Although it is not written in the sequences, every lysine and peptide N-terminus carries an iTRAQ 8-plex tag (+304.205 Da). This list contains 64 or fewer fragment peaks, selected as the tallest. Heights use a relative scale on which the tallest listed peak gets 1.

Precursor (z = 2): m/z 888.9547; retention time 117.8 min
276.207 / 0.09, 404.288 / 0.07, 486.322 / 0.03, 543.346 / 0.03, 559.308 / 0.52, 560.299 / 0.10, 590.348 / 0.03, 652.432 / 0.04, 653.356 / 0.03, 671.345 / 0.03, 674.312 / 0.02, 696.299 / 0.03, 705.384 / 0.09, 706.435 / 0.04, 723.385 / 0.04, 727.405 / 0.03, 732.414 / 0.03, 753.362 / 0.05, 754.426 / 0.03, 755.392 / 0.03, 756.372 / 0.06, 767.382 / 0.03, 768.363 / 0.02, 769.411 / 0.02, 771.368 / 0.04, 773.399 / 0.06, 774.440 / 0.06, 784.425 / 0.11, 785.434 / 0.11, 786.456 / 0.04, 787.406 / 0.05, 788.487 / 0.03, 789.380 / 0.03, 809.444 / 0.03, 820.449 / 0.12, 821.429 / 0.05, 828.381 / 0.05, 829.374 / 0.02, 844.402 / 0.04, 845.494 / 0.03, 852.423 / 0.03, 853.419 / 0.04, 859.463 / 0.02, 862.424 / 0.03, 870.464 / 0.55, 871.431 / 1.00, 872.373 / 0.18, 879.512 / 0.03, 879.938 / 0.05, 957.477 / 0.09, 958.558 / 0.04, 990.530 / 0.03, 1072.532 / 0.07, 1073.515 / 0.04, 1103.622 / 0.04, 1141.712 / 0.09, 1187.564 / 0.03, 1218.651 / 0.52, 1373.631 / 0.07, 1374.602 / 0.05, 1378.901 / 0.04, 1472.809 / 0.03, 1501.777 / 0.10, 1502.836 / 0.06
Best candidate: VWDDGIIDPADTR [0.99]
Mods: only the fixed ones
Calculated mass: 1775.8997 Da
Share of listed intensity explained: 35%
Bond coverage: 8 of 12
Taxon: Homo sapiens
Interpreted peaks: 559.308: y5+, 1218.651: b8+, 820.449: b4+, 1501.777: b11+, 957.477: y9+, 705.384: b3+, 404.288: b1+, 1072.532: y10+, 1373.631: y12+, 787.406: y7+, 879.938: parent-H2O++, 1103.622: b7+, 590.348: b2+, 1187.564: y11+, 990.530: b6+, 674.312: y6+, 859.463: b5-H2O+, 769.411: y7-H2O+

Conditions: The sample was prepared from Homo sapiens. Sample conditions: material: brain frontal lobe extract; clinical group: non-dementia postmortem; extract: streptavidin affinity capture eluate with biotinylated somatostatin peptide baits; mixed baits: SST28, SST14, SST14Δ7–10 control. The proteins underwent trypsin digestion. Instrument = Orbitrap Fusion ETD; fragmentation = CID.